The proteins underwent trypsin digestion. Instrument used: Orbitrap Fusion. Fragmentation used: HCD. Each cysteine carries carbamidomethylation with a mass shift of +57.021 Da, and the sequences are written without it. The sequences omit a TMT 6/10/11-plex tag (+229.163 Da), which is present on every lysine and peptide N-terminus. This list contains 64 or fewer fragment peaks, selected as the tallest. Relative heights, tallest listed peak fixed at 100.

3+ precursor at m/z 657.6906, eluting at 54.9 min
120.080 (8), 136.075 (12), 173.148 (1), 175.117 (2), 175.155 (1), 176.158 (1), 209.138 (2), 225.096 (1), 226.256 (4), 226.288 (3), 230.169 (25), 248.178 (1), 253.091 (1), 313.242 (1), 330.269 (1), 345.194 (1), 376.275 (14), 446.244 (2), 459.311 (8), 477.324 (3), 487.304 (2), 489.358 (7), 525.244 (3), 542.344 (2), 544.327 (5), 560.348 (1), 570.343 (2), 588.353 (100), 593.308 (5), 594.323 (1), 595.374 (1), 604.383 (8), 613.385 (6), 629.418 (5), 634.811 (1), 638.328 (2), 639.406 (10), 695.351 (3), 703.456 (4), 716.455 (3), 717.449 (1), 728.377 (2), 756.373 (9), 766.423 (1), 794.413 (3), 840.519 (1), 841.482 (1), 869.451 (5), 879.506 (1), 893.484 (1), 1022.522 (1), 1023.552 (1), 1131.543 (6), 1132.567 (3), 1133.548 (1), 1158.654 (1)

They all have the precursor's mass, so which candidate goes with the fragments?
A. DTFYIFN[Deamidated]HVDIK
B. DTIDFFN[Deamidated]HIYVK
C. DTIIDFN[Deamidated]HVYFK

DTFYIFN[Deamidated]HVDIK, choice A. Ion matches (b and y): 12 for A, 3 for B and 3 for C.

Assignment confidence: good
Assigned peaks: {"120.080": "Imm-F", "136.075": "Imm-Y", "230.169": "intact tag", "345.194": "b1", "376.275": "y1", "446.244": "b2", "489.358": "y2", "593.308": "b3", "604.383": "y3", "634.811": "b8^2+", "703.456": "y4", "728.377": "a4", "756.373": "b4", "840.519": "y5", "869.451": "b5", "1131.543": "b7"}